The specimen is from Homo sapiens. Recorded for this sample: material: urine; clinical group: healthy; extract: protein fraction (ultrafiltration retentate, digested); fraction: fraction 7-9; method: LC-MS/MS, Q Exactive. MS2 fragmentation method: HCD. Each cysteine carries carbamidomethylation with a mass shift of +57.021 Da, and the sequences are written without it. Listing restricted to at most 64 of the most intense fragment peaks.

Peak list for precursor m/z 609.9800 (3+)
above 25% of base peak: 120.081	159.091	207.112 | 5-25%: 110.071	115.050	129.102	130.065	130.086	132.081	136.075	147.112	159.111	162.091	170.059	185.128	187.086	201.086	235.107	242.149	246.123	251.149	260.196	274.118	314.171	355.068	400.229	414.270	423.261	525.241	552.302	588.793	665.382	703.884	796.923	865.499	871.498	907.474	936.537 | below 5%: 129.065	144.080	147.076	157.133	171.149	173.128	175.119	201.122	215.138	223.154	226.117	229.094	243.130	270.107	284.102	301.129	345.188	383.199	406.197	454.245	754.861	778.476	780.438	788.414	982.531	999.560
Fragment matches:
  147.112 y1
  260.196 y2
  423.261 y3
  552.302 y4
  665.382 y5
  778.476 y6
  865.499 y7
  936.537 y8
  703.884 y12++
  796.923 y13++
  235.107 b2
  525.241 b9++
  129.102 y1-H2O
  130.086 y1-NH3
  788.414 y13-NH3++
  207.112 a2
  173.128 internal SL-CO
  201.122 internal SL
  229.094 internal NN
  301.129 internal WN
  406.197 internal IEY
  120.081 Imm-F
  136.075 Imm-Y
  159.091 Imm-W
Possible sequences:
  SFWNNNKASLIEYIK as its M+1 isotope (confidence 75%)
  SFWN[Deamidated]NNKASLIEYIK (confidence 5%)
  SFWNN[Deamidated]NKASLIEYIK (confidence 5%)